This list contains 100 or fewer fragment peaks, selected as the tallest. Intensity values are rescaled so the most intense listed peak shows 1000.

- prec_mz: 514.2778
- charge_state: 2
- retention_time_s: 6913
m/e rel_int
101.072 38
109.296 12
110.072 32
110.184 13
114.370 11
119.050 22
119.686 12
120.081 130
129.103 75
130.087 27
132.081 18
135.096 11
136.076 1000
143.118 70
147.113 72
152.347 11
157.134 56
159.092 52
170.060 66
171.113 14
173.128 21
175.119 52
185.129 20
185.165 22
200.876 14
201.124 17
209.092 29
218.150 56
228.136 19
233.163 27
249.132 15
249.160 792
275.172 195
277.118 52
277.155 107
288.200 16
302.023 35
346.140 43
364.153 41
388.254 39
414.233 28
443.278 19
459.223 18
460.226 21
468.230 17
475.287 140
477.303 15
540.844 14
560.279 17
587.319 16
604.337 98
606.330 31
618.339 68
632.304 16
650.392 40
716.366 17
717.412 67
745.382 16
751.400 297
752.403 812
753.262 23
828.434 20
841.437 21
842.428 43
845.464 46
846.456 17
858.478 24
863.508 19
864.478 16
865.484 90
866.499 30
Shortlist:
  YIFESIGAK (confidence 99%)
Mods: none
Calculated monoisotopic mass: 1026.5386 Da
Precursor mass error: +2.4 ppm
Cleavages seen: 8 of 8
Protein match: Myosin-binding protein C, cardiac-type (MYBPC3, Q14896)
Protein positions: 410-418
Precursor neutral mass: 1026.541 Da
Interpreted peaks:
imm Y	136.076
a2+	249.160
y7+	751.400
y3+	275.172
y5+	475.287
imm F	120.081
b2+	277.155
y6+	604.337
y1-H2O+	129.103
y1+	147.113
int. IG-CO	143.118
y2+	218.150
int. FE	277.118
int. FES-H2O	346.140
int. FES	364.153
y4+	388.254
y1-NH3+	130.087
y2-NH3+	201.124
y8+	864.478
int. IG	171.113

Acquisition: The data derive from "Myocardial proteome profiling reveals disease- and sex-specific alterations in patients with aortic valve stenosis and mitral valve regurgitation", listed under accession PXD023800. The sample under study is from Homo sapiens. Experimental condition: run type: pooled QC; method: Q Exactive HF-X, label-free data-dependent acquisition, unfractionated. Cleaved with trypsin. Frag. method: HCD.